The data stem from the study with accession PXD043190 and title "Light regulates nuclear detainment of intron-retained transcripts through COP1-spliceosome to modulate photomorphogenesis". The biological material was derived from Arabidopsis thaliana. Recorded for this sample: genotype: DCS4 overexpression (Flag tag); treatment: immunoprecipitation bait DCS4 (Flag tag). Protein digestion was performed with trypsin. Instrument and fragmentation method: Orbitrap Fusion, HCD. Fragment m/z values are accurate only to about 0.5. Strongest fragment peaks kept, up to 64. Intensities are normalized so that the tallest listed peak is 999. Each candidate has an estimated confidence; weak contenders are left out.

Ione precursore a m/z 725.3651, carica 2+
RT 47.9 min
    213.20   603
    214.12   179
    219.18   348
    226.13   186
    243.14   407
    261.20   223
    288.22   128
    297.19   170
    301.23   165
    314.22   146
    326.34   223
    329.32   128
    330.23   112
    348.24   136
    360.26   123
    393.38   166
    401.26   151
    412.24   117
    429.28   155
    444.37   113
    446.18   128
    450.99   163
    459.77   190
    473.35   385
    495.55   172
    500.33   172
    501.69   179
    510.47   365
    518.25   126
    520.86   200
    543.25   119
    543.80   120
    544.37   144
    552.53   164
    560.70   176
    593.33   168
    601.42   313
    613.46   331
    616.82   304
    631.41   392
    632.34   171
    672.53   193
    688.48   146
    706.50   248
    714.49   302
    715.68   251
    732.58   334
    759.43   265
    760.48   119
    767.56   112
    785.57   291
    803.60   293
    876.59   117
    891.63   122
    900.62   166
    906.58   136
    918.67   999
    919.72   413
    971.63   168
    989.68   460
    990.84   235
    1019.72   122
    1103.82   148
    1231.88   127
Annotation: y2 (219.18), b2 (213.20), b3 (326.34), b4 (473.35), b6 (631.41), b7 (732.58), b8 (803.60), b9 (918.67), b10 (989.68), b6-H2O (613.46), b7-H2O (714.49), b8-H2O (785.57), b9-H2O (900.62), b10-H2O (971.63), b6 iso1 (632.34), b9 iso1 (919.72), b10 iso1 (990.84)
ID: LVIM[Oxidation]SATADANQLS
Confidence: 99%
Other candidates: none close
PTMs: oxidation on M4 | Chemical formula: C60H104N16O23S | Matched intensity: 43% | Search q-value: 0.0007 | Peptide ends: one end was not made by the enzyme | Order taken from the database: L1-V2, S5-A6, N11-Q12, L13-S14